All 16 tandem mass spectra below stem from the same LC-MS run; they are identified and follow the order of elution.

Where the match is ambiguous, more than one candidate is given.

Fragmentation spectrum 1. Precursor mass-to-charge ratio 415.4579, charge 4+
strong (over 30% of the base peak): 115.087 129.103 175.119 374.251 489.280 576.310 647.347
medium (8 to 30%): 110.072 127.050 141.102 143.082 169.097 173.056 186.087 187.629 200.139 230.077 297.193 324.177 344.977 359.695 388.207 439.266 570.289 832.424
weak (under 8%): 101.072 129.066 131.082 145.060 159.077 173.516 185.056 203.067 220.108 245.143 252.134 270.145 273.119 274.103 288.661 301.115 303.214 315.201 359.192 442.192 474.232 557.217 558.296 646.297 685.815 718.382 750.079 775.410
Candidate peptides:
1. AAKPATGDDGGAASDAKR | 0.99
Explained peaks:
175.119,y1
303.214,y2
374.251,y3
187.629,y3++
489.280,y4
245.143,y4++
576.310,y5
288.661,y5++
647.347,y6
324.177,y6++
718.382,y7
359.695,y7++
775.410,y8
388.207,y8++
832.424,y9
474.232,y10++
646.297,y14++
143.082,b2
439.266,b5
558.296,y5-H2O
685.815,y15-H2O++
115.087,a2
101.072,int. GA-CO
129.066,int. GA
131.082,int. TG-CO
141.102,int. PA-CO
145.060,int. GD-CO
159.077,int. TG
169.097,int. PA
173.056,int. GD
185.056,int. SD-H2O
186.087,int. GGA
200.139,int. AK
203.067,int. SD
230.077,int. DGG
252.134,int. PAT-H2O
270.145,int. PAT
274.103,int. TGD
297.193,int. AKP
301.115,int. DGGA
442.192,int. PATGD
557.217,int. PATGDD

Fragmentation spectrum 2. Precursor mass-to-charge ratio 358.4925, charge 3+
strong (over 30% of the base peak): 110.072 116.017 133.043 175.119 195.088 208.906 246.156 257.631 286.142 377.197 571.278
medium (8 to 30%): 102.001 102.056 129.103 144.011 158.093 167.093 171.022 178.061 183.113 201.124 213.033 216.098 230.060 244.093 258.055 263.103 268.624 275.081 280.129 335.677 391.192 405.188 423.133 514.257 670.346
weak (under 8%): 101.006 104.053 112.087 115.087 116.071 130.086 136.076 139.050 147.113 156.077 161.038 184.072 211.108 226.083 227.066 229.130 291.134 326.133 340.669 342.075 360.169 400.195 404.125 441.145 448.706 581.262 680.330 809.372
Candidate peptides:
1. C[Carbamidomethyl]NEVGHMAR | 0.99
Explained peaks:
175.119,y1
246.156,y2
377.197,y3
514.257,y4
257.631,y4++
571.278,y5
286.142,y5++
670.346,y6
335.677,y6++
400.195,y7++
275.081,b2
404.125,b3
158.093,y1-NH3
229.130,y2-NH3
360.169,y3-NH3
391.192,y7-H2O++
448.706,y8-NH3++
258.055,b2-NH3
133.043,a1
167.093,int. GH-CO
195.088,int. GH
216.098,int. NE-CO
226.083,int. NE-H2O
244.093,int. NE
102.056,immonium E
104.053,immonium M
110.072,immonium H
112.087,immonium R-NH3

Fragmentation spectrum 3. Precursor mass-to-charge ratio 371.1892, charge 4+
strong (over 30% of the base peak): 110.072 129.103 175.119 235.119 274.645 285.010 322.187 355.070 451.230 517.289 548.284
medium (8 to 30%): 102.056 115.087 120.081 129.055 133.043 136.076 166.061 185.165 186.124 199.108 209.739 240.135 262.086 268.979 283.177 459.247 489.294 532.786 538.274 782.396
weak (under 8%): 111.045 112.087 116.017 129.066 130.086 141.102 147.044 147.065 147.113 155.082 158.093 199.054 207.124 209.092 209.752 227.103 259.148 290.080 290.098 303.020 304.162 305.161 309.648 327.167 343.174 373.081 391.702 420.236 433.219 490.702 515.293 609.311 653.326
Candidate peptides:
1. C[Carbamidomethyl]EKPGKPHPEFR | 0.99
Explained peaks:
175.119,y1
322.187,y2
451.230,y3
548.284,y4
274.645,y4++
343.174,y5++
782.396,y6
391.702,y6++
532.786,y9++
290.080,b2
158.093,y1-NH3
305.161,y2-NH3
433.219,y3-H2O
133.043,a1
262.086,a2
283.177,int. KPG
420.236,int. GKPH
517.289,int. PGKPH
102.056,immonium E
110.072,immonium H
112.087,immonium R-NH3
120.081,immonium F

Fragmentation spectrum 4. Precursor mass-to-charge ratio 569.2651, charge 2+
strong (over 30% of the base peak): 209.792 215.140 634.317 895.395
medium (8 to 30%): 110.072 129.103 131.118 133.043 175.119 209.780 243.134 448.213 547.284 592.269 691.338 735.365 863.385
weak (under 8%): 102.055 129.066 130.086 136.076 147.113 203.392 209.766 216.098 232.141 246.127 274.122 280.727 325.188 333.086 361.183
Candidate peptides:
1. LEC[Carbamidomethyl]TSVSGER | 0.99
Explained peaks:
175.119,y1
361.183,y3
448.213,y4
547.284,y5
634.317,y6
735.365,y7
895.395,y8
243.134,b2
215.140,a2
102.055,immonium E
133.043,immonium C(cam)

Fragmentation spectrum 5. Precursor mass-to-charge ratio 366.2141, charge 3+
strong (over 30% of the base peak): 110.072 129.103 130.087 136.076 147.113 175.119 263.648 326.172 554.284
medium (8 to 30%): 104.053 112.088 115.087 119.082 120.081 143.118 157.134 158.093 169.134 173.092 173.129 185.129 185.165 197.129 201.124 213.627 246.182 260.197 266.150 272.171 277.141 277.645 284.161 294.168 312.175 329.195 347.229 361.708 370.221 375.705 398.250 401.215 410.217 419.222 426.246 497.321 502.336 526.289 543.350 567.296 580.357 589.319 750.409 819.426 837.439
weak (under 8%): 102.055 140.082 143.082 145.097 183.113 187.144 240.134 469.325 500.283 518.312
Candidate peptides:
1. HRPYPVSIK | 0.99
Explained peaks:
147.113,y1
260.197,y2
347.229,y3
543.350,y5
294.168,b2
554.284,b4
277.645,b4++
326.172,b5++
750.409,b6
375.705,b6++
837.439,b7
419.222,b7++
129.103,y1-H2O
130.087,y1-NH3
277.141,b2-NH3
819.426,b7-H2O
410.217,b7-H2O++
526.289,a4
169.134,int. PV-CO
173.129,int. SI-CO
183.113,int. SI-H2O
197.129,int. PV
201.124,int. SI
266.150,int. PVS-H2O
284.161,int. PVS
110.072,immonium H
112.088,immonium R-NH3
136.076,immonium Y

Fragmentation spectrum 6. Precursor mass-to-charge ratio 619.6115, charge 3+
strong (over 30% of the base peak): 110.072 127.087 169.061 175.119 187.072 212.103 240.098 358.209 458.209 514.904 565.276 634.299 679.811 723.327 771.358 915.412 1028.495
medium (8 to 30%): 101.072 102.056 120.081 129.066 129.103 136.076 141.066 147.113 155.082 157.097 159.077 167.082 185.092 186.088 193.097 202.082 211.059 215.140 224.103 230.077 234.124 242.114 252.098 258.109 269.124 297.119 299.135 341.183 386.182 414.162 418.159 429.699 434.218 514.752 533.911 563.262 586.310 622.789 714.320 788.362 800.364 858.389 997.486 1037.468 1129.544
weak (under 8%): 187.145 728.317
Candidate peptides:
1. EGAGPSNDTLGSHAEC[Carbamidomethyl]VR | 0.99
Explained peaks:
175.119,y1
434.218,y3
563.262,y4
634.299,y5
771.358,y6
386.182,y6++
858.389,y7
429.699,y7++
915.412,y8
458.209,y8++
1028.495,y9
514.752,y9++
1129.544,y10
565.276,y10++
622.789,y11++
679.811,y12++
723.327,y13++
800.364,y15++
533.911,y15+++
187.072,b2
258.109,b3
714.320,y13-H2O++
169.061,b2-H2O
240.098,b3-H2O
297.119,b4-H2O
102.056,a1
159.077,a2
101.072,int. GA-CO
127.087,int. GP-CO
129.066,int. GA
155.082,int. GP
157.097,int. PS-CO
167.082,int. PS-H2O
185.092,int. PS
186.088,int. GAG
187.145,int. TL-CO
202.082,int. SN
215.140,int. TL
224.103,int. GPS-H2O
230.077,int. ND
242.114,int. GPS
299.135,int. PSN
414.162,int. PSND
418.159,int. SNDT
110.072,immonium H

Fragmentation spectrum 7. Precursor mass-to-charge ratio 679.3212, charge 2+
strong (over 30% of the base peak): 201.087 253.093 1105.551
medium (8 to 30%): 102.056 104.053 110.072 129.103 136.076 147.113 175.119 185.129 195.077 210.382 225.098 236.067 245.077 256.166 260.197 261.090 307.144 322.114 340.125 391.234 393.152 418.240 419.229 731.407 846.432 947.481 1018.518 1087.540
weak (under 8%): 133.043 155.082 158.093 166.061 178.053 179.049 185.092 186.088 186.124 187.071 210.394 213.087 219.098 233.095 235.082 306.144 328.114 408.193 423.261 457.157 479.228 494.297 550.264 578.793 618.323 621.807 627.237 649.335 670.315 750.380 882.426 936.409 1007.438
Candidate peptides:
1. DHSATDLAETAAR | 0.99
Explained peaks:
175.119,y1
418.240,y4
618.323,y6
731.407,y7
846.432,y8
947.481,y9
1018.518,y10
1105.551,y11
621.807,y12++
253.093,b2
340.125,b3
627.237,b6
158.093,y1-NH3
1087.540,y11-H2O
235.082,b2-H2O
322.114,b3-H2O
393.152,b4-H2O
225.098,a2
670.315,p-H2O++
185.129,int. LA
201.087,int. AE
102.056,immonium E
110.072,immonium H
Likely co-fragmented peptide: ETDEMTVAATC[Carbamidomethyl]K, charge 2, m/z 678.30; its peaks: y1 147.113, y2 307.144, y3 408.193, y4 479.228, y5 550.264, y6 649.335, y7 750.380

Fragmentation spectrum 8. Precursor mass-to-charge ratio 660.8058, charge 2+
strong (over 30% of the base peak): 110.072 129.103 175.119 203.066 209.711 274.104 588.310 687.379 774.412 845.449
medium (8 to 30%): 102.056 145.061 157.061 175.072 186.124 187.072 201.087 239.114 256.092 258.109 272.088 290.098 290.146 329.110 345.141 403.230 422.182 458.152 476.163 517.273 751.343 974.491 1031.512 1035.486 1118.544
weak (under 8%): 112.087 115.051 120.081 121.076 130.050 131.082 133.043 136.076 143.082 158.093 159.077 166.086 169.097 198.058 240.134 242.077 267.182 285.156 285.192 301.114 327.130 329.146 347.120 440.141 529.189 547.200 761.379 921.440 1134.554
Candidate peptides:
1. SDSGEASVANIDR | 0.99
Explained peaks:
175.119,y1
290.146,y2
403.230,y3
517.273,y4
588.310,y5
687.379,y6
774.412,y7
845.449,y8
974.491,y9
1031.512,y10
1118.544,y11
203.066,b2
290.098,b3
347.120,b4
476.163,b5
547.200,b6
158.093,y1-NH3
272.088,b3-H2O
329.110,b4-H2O
458.152,b5-H2O
529.189,b6-H2O
175.072,a2
131.082,int. AS-CO
145.061,int. SG
159.077,int. AS
187.072,int. GE
201.087,int. EA
256.092,int. SGE-H2O
258.109,int. GEA
274.104,int. SGE
285.156,int. VAN
345.141,int. SGEA
102.056,immonium E
112.087,immonium R-NH3

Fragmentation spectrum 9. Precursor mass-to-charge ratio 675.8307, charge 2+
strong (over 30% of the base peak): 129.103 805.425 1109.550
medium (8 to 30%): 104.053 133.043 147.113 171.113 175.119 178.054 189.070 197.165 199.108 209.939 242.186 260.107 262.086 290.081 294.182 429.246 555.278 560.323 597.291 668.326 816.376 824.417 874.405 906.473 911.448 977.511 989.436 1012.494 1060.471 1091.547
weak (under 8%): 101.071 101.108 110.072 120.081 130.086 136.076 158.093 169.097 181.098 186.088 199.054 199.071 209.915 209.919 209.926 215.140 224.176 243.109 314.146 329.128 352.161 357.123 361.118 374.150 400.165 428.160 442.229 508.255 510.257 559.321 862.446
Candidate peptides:
1. MGANATPTVTMTR | 0.99
Explained peaks:
175.119,y1
508.255,y4
805.425,y7
906.473,y8
977.511,y9
1091.547,y10
189.070,b2
260.107,b3
374.150,b4
158.093,y1-NH3
357.123,b4-NH3
428.160,b5-NH3
243.109,int. GAN
314.146,int. GANA
104.053,immonium M
Likely co-fragmented peptide: KLPTSGVASTDFK, charge 2, m/z 675.87; its peaks: y1 147.113, b2 242.186, y2 294.182, y4 510.257, y5 597.291, y6 668.326, y8 824.417, y9 911.448, y10 1012.494, y11 1109.550

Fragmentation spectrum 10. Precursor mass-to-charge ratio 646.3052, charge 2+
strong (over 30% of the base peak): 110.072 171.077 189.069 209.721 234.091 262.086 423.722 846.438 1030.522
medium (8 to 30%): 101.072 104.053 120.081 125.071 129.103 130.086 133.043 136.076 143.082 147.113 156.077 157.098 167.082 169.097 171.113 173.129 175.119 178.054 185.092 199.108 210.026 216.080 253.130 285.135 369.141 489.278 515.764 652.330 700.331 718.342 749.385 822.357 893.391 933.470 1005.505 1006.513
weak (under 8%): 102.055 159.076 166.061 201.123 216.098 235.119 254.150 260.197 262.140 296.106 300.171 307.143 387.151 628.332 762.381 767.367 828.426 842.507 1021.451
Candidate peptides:
1. C[Carbamidomethyl]TPSPPGSFVDK | 0.99
Explained peaks:
147.113,y1
262.140,y2
652.330,y6
749.385,y7
846.438,y8
423.722,y8++
933.470,y9
1030.522,y10
515.764,y10++
262.086,b2
129.103,y1-H2O
130.086,y1-NH3
828.426,y8-H2O
133.043,a1
234.091,a2
120.081,immonium F

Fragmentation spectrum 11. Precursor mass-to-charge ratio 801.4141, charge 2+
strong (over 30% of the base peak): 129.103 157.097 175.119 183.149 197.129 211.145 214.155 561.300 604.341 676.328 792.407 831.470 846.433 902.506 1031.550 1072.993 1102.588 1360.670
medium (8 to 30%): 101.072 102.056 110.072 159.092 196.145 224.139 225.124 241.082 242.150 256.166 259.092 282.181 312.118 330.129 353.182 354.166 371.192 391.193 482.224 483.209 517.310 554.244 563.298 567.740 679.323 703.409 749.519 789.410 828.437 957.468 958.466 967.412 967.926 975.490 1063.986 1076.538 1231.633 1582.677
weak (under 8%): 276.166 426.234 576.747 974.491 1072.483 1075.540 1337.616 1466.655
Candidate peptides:
1. QLEEAEAQVSQLTR | 0.99
Explained peaks:
175.119,y1
276.166,y2
517.310,y4
604.341,y5
703.409,y6
831.470,y7
902.506,y8
1031.550,y9
1102.588,y10
1231.633,y11
1360.670,y12
242.150,b2
371.192,b3
224.139,b2-H2O
225.124,b2-NH3
353.182,b3-H2O
354.166,b3-NH3
482.224,b4-H2O
483.209,b4-NH3
554.244,b5-NH3
101.072,a1
214.155,a2
792.407,p-H2O++
312.118,int. EEA-H2O
330.129,int. EEA
102.056,immonium E
Likely co-fragmented peptide: GVVPLAGSHDEC[Carbamidomethyl]TTQGLDGLSER, charge 3, m/z 800.05; its peaks: b2 157.097, b3 256.166, y3 391.193, y5 561.300, y6 676.328, y7 789.410, y8 846.433, y9 974.491, y10 1075.540

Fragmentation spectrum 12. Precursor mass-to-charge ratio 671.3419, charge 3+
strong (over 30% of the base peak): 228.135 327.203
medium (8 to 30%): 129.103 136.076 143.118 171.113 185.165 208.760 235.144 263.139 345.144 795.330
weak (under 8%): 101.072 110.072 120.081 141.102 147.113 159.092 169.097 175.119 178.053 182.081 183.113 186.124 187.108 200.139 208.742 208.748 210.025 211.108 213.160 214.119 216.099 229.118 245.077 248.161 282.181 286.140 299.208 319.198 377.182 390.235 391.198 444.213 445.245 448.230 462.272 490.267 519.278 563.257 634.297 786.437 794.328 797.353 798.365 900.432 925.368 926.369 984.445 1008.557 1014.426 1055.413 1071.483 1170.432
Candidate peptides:
1. LVSQDNFGHDLPAVEAATK | 0.90
Explained peaks:
147.113,y1
248.161,y2
319.198,y3
390.235,y4
519.278,y5
786.437,y8
900.432,y17++
213.160,b2
129.103,y1-H2O
187.108,y4-NH3++
282.181,b3-H2O
185.165,a2
101.072,immonium Q
110.072,immonium H
120.081,immonium F

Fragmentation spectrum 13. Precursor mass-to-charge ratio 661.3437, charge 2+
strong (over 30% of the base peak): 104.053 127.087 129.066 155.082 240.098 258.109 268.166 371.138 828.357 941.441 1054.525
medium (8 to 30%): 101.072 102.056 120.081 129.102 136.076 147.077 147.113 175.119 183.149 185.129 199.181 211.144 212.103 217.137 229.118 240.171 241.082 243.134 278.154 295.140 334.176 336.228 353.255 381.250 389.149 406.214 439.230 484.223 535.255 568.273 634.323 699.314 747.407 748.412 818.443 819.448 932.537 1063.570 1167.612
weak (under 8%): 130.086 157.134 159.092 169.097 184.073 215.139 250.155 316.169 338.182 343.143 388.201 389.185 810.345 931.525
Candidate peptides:
1. GPILLEMETYR | 0.99
Explained peaks:
175.119,y1
338.182,y2
439.230,y3
568.273,y4
699.314,y5
828.357,y6
941.441,y7
1054.525,y8
1167.612,y9
155.082,b2
268.166,b3
381.250,b4
810.345,y6-H2O
250.155,b3-H2O
127.087,a2
240.171,a3
353.255,a4
183.149,int. PI-CO
211.144,int. PI
215.139,int. LE-CO
243.134,int. LE
102.056,immonium E
104.053,immonium M
136.076,immonium Y

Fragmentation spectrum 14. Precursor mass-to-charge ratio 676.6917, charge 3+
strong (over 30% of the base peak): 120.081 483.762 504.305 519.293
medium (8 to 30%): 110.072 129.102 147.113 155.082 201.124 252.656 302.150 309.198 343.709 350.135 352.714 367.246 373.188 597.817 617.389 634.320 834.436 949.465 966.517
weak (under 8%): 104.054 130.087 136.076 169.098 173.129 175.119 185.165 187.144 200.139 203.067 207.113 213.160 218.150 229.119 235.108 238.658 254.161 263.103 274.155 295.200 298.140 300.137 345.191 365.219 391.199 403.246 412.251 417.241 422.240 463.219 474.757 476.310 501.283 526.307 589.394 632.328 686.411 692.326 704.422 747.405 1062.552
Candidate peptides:
1. RPIHLSFDIDSLDPGFAK | 0.99
Explained peaks:
147.113,y1
218.150,y2
365.219,y3
422.240,y4
519.293,y5
634.320,y6
747.405,y7
834.436,y8
949.465,y9
1062.552,y10
254.161,b2
367.246,b3
504.305,b4
252.656,b4++
617.389,b5
309.198,b5++
704.422,b6
352.714,b6++
966.517,b8
483.762,b8++
597.817,b10++
129.102,y1-H2O
130.087,y1-NH3
200.139,y2-H2O
201.124,y2-NH3
175.119,b3-H2O++
686.411,b6-H2O
343.709,b6-H2O++
417.241,b7-H2O++
474.757,b8-H2O++
632.328,b11-H2O++
476.310,a4
589.394,a5
155.082,int. PG
203.067,int. DS
207.113,int. SF-CO
229.119,int. DI
235.108,int. SF
263.103,int. FD
302.150,int. PGF
350.135,int. SFD
373.188,int. PGFA
463.219,int. LSFD
110.072,immonium H
120.081,immonium F

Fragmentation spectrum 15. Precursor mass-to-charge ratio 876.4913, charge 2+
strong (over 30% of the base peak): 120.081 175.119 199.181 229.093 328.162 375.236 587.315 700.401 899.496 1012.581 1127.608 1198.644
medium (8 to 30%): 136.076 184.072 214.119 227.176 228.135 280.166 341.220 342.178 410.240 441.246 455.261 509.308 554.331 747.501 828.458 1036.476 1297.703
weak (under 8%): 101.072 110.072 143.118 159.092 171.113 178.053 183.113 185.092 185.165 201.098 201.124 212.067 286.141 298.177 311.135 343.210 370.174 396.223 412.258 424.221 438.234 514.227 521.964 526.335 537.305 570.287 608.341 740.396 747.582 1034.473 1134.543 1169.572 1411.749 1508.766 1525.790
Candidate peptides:
1. IINNVADIAQLPDSLR | 0.99
Explained peaks:
175.119,y1
375.236,y3
587.315,y5
700.401,y6
828.458,y7
899.496,y8
1012.581,y9
1127.608,y10
1198.644,y11
1297.703,y12
1411.749,y13
1525.790,y14
227.176,b2
341.220,b3
455.261,b4
554.331,b5
740.396,b7
570.287,y5-NH3
441.246,y8-H2O++
1508.766,y14-NH3
438.234,b4-NH3
537.305,b5-NH3
608.341,b6-NH3
199.181,a2
526.335,a5
143.118,int. VA-CO
171.113,int. VA
183.113,int. SL-H2O
201.098,int. NN-CO
201.124,int. SL
214.119,int. NV
228.135,int. IN
229.093,int. NN
286.141,int. VAD
328.162,int. NNV
342.178,int. INN
410.240,int. AQLP
101.072,immonium Q

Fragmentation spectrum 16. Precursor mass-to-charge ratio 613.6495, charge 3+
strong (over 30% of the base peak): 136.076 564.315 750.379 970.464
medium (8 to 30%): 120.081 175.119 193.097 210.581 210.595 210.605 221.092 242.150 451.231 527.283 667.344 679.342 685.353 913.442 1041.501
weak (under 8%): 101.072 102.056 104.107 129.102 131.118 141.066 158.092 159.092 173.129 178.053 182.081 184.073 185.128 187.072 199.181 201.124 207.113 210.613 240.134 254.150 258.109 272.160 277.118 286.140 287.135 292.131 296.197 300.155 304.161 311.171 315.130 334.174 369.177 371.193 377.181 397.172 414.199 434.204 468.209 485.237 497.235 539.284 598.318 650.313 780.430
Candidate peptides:
1. IQEGVASLAGYADIFER | 0.99
Explained peaks:
175.119,y1
304.161,y2
451.231,y3
564.315,y4
679.342,y5
750.379,y6
913.442,y7
970.464,y8
1041.501,y9
242.150,b2
371.193,b3
527.283,b5
598.318,b6
685.353,b7
158.092,y1-NH3
287.135,y2-NH3
434.204,y3-NH3
667.344,b7-H2O
780.430,b8-H2O
173.129,int. SL-CO
185.128,int. LA
187.072,int. EG
193.097,int. GY-CO
201.124,int. SL
221.092,int. GY
254.150,int. ASL-H2O
258.109,int. QE
272.160,int. ASL
277.118,int. FE
286.140,int. EGV
292.131,int. AGY
300.155,int. ADI
315.130,int. QEG
414.199,int. QEGV
101.072,immonium Q
102.056,immonium E
120.081,immonium F
136.076,immonium Y

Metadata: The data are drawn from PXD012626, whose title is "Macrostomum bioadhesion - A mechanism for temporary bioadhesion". Species of origin: Macrostomum lignano. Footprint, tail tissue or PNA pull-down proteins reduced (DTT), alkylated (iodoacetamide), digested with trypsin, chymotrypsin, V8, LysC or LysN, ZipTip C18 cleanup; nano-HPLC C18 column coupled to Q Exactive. Recorded for this sample: strain: DV1; material: tail tissue; extract: deglycosylated. Protease for the digest: trypsin. Precursors were fragmented using HCD; instrument: Q Exactive.